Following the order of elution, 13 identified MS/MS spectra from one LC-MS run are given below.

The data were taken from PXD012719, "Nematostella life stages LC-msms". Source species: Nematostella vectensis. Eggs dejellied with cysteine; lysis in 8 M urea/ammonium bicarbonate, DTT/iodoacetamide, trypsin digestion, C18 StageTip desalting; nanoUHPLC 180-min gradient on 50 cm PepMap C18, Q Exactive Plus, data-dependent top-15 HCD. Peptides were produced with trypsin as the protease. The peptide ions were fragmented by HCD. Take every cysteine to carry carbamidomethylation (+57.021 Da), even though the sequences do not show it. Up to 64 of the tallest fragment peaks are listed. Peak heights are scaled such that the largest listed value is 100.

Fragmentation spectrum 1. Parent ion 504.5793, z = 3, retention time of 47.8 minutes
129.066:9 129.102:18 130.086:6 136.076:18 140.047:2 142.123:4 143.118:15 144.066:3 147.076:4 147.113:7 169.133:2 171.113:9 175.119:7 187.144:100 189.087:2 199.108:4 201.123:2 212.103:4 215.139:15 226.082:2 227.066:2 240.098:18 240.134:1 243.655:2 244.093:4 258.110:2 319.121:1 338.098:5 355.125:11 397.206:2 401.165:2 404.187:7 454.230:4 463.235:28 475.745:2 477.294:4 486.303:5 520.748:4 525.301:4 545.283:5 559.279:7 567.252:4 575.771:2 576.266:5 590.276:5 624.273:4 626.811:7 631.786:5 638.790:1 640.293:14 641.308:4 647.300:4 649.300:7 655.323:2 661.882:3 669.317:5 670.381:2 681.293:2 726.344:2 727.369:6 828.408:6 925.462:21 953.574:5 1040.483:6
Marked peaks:
y1 +K: 147.113
y3 +SY: 397.206
y3++: 199.108
y4 +K: 525.301
y6 +SD: 727.369
y7 +T: 828.408
y8 +P: 925.462
y8++: 463.235
y9 +D: 1040.483
y9++: 520.748
y11++ +EQ: 649.300
b2 +TI: 215.139
y1-H2O: 129.102
y1-NH3: 130.086
y2-NH3++: 147.076
y10-H2O++: 575.771
y10-NH3++: 576.266
y11-H2O++: 640.293
b4-H2O: 454.230
a2: 187.144
int(TS): 189.087
int(EQ-H2O): 240.098
int(QD): 244.093
int(EQ): 258.110
int(DPTS): 401.165
immonium Y: 136.076
Leading candidate: TIEQDPTSDKSYK (confidence 99%)
Cleavages seen: 8 of 12
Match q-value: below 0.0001
Measured neutral mass: 1510.716 Da

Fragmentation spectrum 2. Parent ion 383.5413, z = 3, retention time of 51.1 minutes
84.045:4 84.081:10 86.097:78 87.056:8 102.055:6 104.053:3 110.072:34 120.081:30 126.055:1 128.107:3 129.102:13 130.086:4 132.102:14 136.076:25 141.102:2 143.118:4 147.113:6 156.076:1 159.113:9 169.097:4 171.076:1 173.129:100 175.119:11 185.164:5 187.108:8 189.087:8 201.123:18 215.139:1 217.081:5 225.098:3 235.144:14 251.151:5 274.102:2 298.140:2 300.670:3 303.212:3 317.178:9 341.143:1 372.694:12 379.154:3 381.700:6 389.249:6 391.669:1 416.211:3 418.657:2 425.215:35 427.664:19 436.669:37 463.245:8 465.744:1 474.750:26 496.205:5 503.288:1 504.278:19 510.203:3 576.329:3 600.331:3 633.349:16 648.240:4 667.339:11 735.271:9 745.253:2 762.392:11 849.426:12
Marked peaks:
y1 +R: 175.119
y2 +K: 303.212
y3 +C: 463.245
y4 +L: 576.329
y5 +G: 633.349
y5++: 317.178
y6 +E: 762.392
y6++: 381.700
y7 +S: 849.426
y7++: 425.215
y8++ +V: 474.750
b2 +SL: 201.123
y6-H2O++: 372.694
y7-H2O++: 416.211
y8-H2O++: 465.744
a2: 173.129
int(VS-CO): 159.113
int(VS-H2O): 169.097
int(VS): 187.108
int(SE-CO): 189.087
int(SE): 217.081
int(SEG): 274.102
immonium E-H2O: 84.045
immonium K-NH3: 84.081
immonium L/I: 86.097
immonium E: 102.055
Leading candidate: SLVSEGLCKR (confidence 99%)
Cleavages seen: 8 of 9
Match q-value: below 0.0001
Measured neutral mass: 1147.602 Da

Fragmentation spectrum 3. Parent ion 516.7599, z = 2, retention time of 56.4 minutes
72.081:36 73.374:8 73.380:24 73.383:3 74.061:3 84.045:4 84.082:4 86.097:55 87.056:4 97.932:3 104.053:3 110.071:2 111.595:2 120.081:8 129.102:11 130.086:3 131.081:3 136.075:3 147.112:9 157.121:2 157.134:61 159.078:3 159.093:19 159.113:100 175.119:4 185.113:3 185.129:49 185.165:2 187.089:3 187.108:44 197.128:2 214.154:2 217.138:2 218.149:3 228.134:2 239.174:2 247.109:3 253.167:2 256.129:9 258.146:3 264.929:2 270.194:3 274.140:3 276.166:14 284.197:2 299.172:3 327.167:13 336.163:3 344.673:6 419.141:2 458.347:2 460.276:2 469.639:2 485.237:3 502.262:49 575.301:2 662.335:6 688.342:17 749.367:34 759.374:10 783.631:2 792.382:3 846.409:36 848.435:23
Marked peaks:
y1 +R: 175.119
y2 +T: 276.166
y4 +PE: 502.262
y5 +W: 688.342
y5++: 344.673
y6 +A: 759.374
y7 +S: 846.409
b2 +SV: 187.108
b3 +S: 274.140
y4-NH3: 485.237
y5-NH3++: 336.163
b3-H2O: 256.129
b4-H2O: 327.167
a2: 159.113
int(SA-CO): 131.081
int(SA): 159.078
int(VSA): 258.146
immonium V: 72.081
immonium T: 74.061
immonium E-H2O: 84.045
immonium W: 159.093
Leading candidate: SVSAWPETR (confidence 99%)
Cleavages seen: 6 of 8
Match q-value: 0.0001
Measured neutral mass: 1031.505 Da

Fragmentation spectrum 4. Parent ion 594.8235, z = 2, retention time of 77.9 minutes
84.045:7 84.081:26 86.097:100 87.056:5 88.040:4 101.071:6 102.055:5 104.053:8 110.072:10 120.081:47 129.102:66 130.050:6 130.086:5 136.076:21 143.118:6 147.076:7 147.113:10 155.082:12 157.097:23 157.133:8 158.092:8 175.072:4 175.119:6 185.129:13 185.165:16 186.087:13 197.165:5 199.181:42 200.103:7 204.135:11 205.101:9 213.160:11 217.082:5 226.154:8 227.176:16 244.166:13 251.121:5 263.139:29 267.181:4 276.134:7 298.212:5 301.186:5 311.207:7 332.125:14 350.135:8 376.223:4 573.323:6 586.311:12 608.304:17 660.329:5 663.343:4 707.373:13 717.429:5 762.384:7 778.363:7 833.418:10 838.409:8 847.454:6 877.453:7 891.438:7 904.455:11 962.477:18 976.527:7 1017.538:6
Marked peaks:
y1 +K: 147.113
y8: 847.454
y9 +D: 962.477
b2 +LL: 227.176
y1-H2O: 129.102
y1-NH3: 130.086
a2: 199.181
precursor-NH3++: 586.311
immonium K-NH3: 84.081
immonium L/I: 86.097
immonium N: 87.056
immonium D: 88.040
Leading candidate: LLDSSIDNLAK (confidence 90%)
Cleavages seen: 3 of 10
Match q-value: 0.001
Measured neutral mass: 1187.632 Da
Looks chimeric with: DSFMVGSYGPK, 2+, precursor 594.27. Ions: y2 244.166, y3 301.186, b3 350.135, y6 608.304, y7 707.373, y8 838.409

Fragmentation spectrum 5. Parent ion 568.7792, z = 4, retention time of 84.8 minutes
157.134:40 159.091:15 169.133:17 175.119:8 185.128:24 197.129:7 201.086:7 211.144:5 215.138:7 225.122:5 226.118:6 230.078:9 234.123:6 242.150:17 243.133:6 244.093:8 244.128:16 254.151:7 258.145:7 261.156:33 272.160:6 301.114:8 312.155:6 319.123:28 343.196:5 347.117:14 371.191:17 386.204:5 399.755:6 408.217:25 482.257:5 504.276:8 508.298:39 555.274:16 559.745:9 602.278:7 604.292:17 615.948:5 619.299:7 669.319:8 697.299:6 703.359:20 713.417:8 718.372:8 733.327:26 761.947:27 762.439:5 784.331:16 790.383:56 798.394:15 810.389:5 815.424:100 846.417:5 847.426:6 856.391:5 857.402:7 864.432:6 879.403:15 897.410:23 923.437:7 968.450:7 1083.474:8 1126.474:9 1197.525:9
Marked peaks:
y2 +NK: 261.156
y4 +KD: 504.276
y5 +D: 619.299
y6 +V: 718.372
y7 +P: 815.424
y7++: 408.217
y16++: 923.437
y16+++: 615.948
b2 +IA: 185.128
b7: 810.389
b8 +S: 897.410
y2-NH3: 244.128
y5-NH3: 602.278
y7-NH3: 798.394
b8-H2O: 879.403
a2: 157.134
int(SIA-H2O): 254.151
int(SIA): 272.160
int(ADN): 301.114
int(PVD): 312.155
int(VDK): 343.196
int(PVDKD): 555.274
int(PVDKDN): 669.319
Leading candidate: IALEHMDSIADNFPVDKDNK (confidence 90%)
Cleavages seen: 9 of 19
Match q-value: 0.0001
Measured neutral mass: 2271.088 Da

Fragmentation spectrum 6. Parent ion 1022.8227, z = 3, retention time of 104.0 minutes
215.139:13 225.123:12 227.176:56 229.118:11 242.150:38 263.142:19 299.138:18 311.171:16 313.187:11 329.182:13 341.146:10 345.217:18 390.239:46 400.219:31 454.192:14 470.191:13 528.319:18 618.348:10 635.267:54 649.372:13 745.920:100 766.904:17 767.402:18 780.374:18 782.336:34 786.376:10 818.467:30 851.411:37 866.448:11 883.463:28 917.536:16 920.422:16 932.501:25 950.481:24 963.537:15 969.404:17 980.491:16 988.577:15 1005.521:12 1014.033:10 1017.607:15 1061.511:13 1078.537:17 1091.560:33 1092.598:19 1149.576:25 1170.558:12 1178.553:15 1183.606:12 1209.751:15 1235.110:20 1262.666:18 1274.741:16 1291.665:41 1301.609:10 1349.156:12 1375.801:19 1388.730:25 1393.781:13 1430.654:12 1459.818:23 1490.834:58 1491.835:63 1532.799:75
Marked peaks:
y7: 780.374
y8 +A: 851.411
y9 +V: 950.481
y10 +Q: 1078.537
y11 +A: 1149.576
y12 +L: 1262.666
b2 +IL: 227.176
y10-NH3: 1061.511
Leading candidate: ILGKDDEETSEQMNDVLAQVATNTETSK (confidence 90%)
Cleavages seen: 7 of 27
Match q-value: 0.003
Measured neutral mass: 3065.446 Da

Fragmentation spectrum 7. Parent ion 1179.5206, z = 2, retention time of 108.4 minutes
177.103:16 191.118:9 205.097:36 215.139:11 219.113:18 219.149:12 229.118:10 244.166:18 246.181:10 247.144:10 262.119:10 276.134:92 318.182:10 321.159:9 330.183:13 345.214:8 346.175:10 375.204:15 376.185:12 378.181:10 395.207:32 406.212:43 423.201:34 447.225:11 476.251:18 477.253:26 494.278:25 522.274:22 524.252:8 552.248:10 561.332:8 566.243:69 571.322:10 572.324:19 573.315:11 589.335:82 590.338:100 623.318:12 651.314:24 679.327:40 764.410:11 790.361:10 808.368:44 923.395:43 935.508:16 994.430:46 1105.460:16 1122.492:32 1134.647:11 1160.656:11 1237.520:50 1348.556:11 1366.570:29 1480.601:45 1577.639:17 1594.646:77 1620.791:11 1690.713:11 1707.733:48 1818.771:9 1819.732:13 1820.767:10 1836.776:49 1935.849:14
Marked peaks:
y2 +VK: 246.181
y3 +C: 406.212
y4 +C: 566.243
y5 +L: 679.327
y6 +E: 808.368
y7 +D: 923.395
y8 +A: 994.430
y9 +Q: 1122.492
y10 +D: 1237.520
y11 +E: 1366.570
y12 +N: 1480.601
y13 +N: 1594.646
y14 +L: 1707.733
y15 +E: 1836.776
y16 +V: 1935.849
b2 +GF: 205.097
b3 +A: 276.134
b4 +F: 423.201
b5 +V: 522.274
b6 +E: 651.314
y6-H2O: 790.361
y9-NH3: 1105.460
y11-H2O: 1348.556
y14-NH3: 1690.713
y15-H2O: 1818.771
y15-NH3: 1819.732
a2: 177.103
a4: 395.207
a5: 494.278
a6: 623.318
int(FA-CO): 191.118
int(FA): 219.113
int(FV-CO): 219.149
int(VE): 229.118
int(FV): 247.144
int(AFV): 318.182
int(FVE): 376.185
int(AFVE): 447.225
Leading candidate: GFAFVELNNEDQADELCCVK (confidence 99%)
Cleavages seen: 17 of 19
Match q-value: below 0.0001
Measured neutral mass: 2357.027 Da

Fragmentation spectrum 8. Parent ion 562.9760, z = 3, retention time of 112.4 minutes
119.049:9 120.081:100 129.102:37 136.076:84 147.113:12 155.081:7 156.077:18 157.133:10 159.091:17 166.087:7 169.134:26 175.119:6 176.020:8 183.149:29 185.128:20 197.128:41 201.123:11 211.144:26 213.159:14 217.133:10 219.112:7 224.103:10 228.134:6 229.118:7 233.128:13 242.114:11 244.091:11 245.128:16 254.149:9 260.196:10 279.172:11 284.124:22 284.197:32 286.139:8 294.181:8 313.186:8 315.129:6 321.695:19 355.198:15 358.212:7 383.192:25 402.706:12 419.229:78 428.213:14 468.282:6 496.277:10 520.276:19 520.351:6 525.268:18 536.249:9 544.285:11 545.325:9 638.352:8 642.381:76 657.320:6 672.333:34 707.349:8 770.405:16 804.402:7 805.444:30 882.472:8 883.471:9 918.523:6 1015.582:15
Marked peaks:
y1 +K: 147.113
y2 +L: 260.196
y5 +GEV: 545.325
y6 +P: 642.381
y6++: 321.695
y7 +Y: 805.444
y8 +L: 918.523
y9 +P: 1015.582
b2 +LA: 185.128
b3 +Q: 313.186
b4 +D: 428.213
b5 +P: 525.268
b6 +F: 672.333
b8 +PL: 882.472
y1-H2O: 129.102
a2: 157.133
int(PG): 155.081
int(PL-CO): 183.149
int(EV-CO): 201.123
int(PL): 211.144
int(VL): 213.159
int(PF-CO): 217.133
int(EV): 229.118
int(QD): 244.091
int(PF): 245.128
int(PGE): 284.124
int(GEV): 286.139
int(AQD): 315.129
int(FPL): 358.212
int(PGEV): 383.192
int(PGEVL): 496.277
int(PLYPGE): 657.320
immonium F: 120.081
immonium Y: 136.076
b8 13C: 883.471
Leading candidate: LAQDPFPLYPGEVLK (confidence 99%)
Cleavages seen: 11 of 14
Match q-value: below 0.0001
Measured neutral mass: 1685.906 Da

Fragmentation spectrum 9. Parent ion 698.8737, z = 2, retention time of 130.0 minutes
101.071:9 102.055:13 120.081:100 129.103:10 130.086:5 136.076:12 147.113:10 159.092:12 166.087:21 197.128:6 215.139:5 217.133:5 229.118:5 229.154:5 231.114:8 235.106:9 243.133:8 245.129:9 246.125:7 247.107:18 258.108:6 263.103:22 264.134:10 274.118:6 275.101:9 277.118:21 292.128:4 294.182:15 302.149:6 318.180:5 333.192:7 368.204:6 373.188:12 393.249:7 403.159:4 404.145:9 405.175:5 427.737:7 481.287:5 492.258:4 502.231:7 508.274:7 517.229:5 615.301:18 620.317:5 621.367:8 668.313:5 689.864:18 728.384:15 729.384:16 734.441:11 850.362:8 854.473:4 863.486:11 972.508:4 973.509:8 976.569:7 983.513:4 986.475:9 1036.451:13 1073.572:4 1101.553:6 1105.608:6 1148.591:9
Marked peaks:
y1 +K: 147.113
y2 +F: 294.182
y3 +V: 393.249
y4 +D: 508.274
y5 +L: 621.367
y6 +L: 734.441
y7 +E: 863.486
y8 +L: 976.569
y9 +E: 1105.608
b2 +QY: 292.128
y1-H2O: 129.103
y1-NH3: 130.086
b2-H2O: 274.118
b2-NH3: 275.101
b3-H2O: 403.159
b3-NH3: 404.145
b4-NH3: 517.229
b8-H2O: 986.475
a1: 101.071
a2: 264.134
precursor-H2O++: 689.864
int(EL-CO): 215.139
int(LD): 229.118
int(EL): 243.133
immonium E: 102.055
immonium F: 120.081
immonium Y: 136.076
Leading candidate: QYELELLDVFK (confidence 99%)
Cleavages seen: 9 of 10
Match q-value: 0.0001
Measured neutral mass: 1395.733 Da

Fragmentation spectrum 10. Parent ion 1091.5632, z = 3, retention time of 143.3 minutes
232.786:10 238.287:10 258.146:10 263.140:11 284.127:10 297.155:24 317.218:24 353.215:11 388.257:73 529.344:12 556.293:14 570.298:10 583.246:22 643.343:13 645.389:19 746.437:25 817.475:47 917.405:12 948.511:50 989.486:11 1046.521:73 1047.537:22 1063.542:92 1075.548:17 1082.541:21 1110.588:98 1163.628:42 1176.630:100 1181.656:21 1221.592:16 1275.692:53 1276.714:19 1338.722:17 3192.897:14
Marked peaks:
y3 +LGK: 317.218
y4 +A: 388.257
y7 +SAV: 645.389
y8 +T: 746.437
y9 +A: 817.475
y10 +M: 948.511
y11 +D: 1063.542
y12 +L: 1176.630
y13 +V: 1275.692
y21++: 1046.521
b3 +GVT: 258.146
b7: 643.343
b13: 1181.656
y20-NH3++: 989.486
b4-H2O: 353.215
b13-H2O: 1163.628
int(PAQ): 297.155
int(PAQNGD): 583.246
Leading candidate: GVTLGTNPISVAAPAQNGDSFVLDMATSAVALGK (confidence 90%)
Cleavages seen: 12 of 33
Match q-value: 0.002
Measured neutral mass: 3271.668 Da

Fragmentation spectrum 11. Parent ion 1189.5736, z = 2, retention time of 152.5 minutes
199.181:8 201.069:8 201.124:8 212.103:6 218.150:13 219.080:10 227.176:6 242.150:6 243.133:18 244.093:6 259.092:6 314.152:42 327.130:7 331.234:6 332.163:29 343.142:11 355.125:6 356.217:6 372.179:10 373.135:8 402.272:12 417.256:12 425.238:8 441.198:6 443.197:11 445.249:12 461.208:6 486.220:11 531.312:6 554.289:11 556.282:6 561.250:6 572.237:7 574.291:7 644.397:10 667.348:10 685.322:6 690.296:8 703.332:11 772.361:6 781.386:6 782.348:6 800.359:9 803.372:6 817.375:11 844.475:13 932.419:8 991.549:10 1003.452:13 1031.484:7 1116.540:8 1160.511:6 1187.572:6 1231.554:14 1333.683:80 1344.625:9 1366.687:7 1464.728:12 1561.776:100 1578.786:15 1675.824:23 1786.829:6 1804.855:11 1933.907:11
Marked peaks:
y2 +AK: 218.150
y3 +I: 331.234
y4 +A: 402.272
y5 +E: 531.312
y6 +L: 644.397
y8 +AE: 844.475
y9 +F: 991.549
y12 +PNM: 1333.683
y12++: 667.348
y13 +M: 1464.728
y14 +P: 1561.776
y14++: 781.386
y15 +N: 1675.824
y16 +E: 1804.855
y17 +E: 1933.907
b2 +MS: 219.080
b3 +I: 332.163
b4 +I: 445.249
b5 +E: 574.291
b6 +E: 703.332
b7 +N: 817.375
y2-NH3: 201.124
y16-H2O: 1786.829
b2-H2O: 201.069
b3-H2O: 314.152
b5-H2O: 556.282
b6-H2O: 685.322
b7-NH3: 800.359
a4: 417.256
int(II-CO): 199.181
int(NP): 212.103
int(II): 227.176
int(IE): 243.133
int(EN): 244.093
int(EE): 259.092
int(NPM): 343.142
int(EEN-H2O): 355.125
int(IIE): 356.217
int(IEE): 372.179
int(EEN): 373.135
int(IEEN): 486.220
int(PNMFA): 561.250
int(PNMFAE): 690.296
Leading candidate: MSIIEENPMPNMFAELEAIAK (confidence 99%)
Cleavages seen: 15 of 20
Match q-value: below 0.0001
Measured neutral mass: 2377.133 Da

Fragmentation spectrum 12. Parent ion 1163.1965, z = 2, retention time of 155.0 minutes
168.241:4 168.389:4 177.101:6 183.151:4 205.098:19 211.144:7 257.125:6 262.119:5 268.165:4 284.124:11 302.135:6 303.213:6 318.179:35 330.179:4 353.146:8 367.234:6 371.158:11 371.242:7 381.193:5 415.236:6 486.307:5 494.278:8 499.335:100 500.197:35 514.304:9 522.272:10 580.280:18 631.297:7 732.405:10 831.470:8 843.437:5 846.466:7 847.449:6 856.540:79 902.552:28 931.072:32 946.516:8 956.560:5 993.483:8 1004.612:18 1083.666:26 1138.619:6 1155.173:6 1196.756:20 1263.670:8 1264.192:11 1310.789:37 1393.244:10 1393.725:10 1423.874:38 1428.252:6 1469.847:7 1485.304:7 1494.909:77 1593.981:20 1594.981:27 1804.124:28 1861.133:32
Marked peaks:
y2 +RK: 303.213
y4 +PV: 499.335
y7 +PFI: 856.540
y9 +NL: 1083.666
y10 +L: 1196.756
y11 +N: 1310.789
y12 +L: 1423.874
y13 +A: 1494.909
y14 +V: 1593.981
y16 +PL: 1804.124
y16++: 902.552
y17 +G: 1861.133
y17++: 931.072
y18++ +F: 1004.612
b2 +GF: 205.098
b3 +L: 318.179
b5 +FG: 522.272
b7 +PL: 732.405
b8 +V: 831.470
b14: 1469.847
a2: 177.101
a5: 494.278
int(PL): 211.144
int(GPL): 268.165
int(GPLV): 367.234
y14 13C: 1594.981
Leading candidate: GFLFGPLVALNLNLPFIPVRK (confidence 99%)
Cleavages seen: 13 of 20
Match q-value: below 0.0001
Measured neutral mass: 2324.378 Da

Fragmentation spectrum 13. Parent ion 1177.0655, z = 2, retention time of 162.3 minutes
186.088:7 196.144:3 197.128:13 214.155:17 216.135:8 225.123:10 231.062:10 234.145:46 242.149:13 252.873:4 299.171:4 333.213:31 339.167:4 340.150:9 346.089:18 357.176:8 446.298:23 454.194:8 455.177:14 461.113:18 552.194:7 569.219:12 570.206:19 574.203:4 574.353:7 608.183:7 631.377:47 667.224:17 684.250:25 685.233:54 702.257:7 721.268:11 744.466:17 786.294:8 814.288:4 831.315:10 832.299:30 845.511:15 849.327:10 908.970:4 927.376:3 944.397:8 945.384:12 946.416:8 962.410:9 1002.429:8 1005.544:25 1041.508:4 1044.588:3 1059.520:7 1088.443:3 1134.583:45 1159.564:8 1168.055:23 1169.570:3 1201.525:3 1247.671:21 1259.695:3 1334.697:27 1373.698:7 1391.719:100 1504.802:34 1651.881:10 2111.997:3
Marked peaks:
y2 +SK: 234.145
y3 +V: 333.213
y4 +I: 446.298
y5 +Q: 574.353
y6 +G: 631.377
y7 +L: 744.466
y8 +T: 845.511
y9 +C: 1005.544
y10 +E: 1134.583
y11 +I: 1247.671
y12 +S: 1334.697
y13 +G: 1391.719
y14 +L: 1504.802
y15 +F: 1651.881
y19: 2111.997
b2 +QL: 242.149
b3 +D: 357.176
b6 +DDD: 702.257
b7 +F: 849.327
b8 +L: 962.410
y2-H2O: 216.135
y13-H2O: 1373.698
b2-NH3: 225.123
b3-H2O: 339.167
b3-NH3: 340.150
b4-H2O: 454.194
b4-NH3: 455.177
b5-H2O: 569.219
b5-NH3: 570.206
b6-H2O: 684.250
b6-NH3: 685.233
b7-H2O: 831.315
b7-NH3: 832.299
b8-H2O: 944.397
b8-NH3: 945.384
b10-H2O: 1088.443
b11-H2O: 1201.525
a2: 214.155
precursor-H2O++: 1168.055
int(GQ): 186.088
int(DD): 231.062
int(LGQ): 299.171
int(DDD): 346.089
int(DDDD): 461.113
Leading candidate: QLDDDDFLGSIECTLGQIVSK (confidence 99%)
Cleavages seen: 16 of 20
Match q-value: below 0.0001
Measured neutral mass: 2352.116 Da